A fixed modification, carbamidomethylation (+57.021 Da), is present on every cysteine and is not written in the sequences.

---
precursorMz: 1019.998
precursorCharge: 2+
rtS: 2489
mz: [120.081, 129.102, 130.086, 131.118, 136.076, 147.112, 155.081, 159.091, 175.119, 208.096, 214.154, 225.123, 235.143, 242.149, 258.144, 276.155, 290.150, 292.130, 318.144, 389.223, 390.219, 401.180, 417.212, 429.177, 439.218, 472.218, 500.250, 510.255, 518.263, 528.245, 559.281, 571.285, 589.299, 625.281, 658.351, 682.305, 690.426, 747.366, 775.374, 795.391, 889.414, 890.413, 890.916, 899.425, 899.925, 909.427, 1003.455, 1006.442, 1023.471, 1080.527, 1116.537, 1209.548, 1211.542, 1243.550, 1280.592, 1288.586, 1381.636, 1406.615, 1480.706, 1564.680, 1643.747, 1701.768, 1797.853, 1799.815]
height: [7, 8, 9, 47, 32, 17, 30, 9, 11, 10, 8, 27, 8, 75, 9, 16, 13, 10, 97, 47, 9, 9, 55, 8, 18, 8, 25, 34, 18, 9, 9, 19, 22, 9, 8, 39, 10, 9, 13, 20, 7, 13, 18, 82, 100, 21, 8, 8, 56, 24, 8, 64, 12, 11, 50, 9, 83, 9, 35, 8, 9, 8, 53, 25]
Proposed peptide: LQPGYVTAWNNLGDAYEK
Est. probability: 99%
PTMs: none | Backbone bonds with an ion: 15 of 17 | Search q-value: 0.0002 | Observed mass: 2037.981 Da | Residues the ladder does not order: L1-Q2, P3-G4
Peak assignments: y1 at 147.11, y2 at 276.16, y3 at 439.22, y4 at 510.26, y5 at 625.28, y6 at 682.31, y7 at 795.39, y8 at 909.43, y9 at 1023.47, y10 at 1209.55, y11 at 1280.59, y12 at 1381.64, y13 at 1480.71, y14 at 1643.75, y16 at 1797.85, y16++ at 899.43, b2 at 242.15, b5 at 559.28, b6 at 658.35, y1-H2O at 129.10, y1-NH3 at 130.09, y2-H2O at 258.14, y9-NH3 at 1006.44, y16-H2O++ at 890.41, y16-NH3++ at 890.92, b2-NH3 at 225.12, a2 at 214.15, int. PG at 155.08, int. PGY at 318.14, int. PGYV at 417.21, int. PGYVT at 518.26, int. PGYVTA at 589.30, Y immonium at 136.08, W immonium at 159.09, y16++ isotope at 899.93

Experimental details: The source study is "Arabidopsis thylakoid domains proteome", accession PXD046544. Organism(s): Arabidopsis thaliana. Conditions of this sample: strain: Col-0; genotype: wild type; material: thylakoid stroma lamellae fraction. Digestion was done with trypsin. The instrument was Q Exactive, and the fragmentation method was HCD.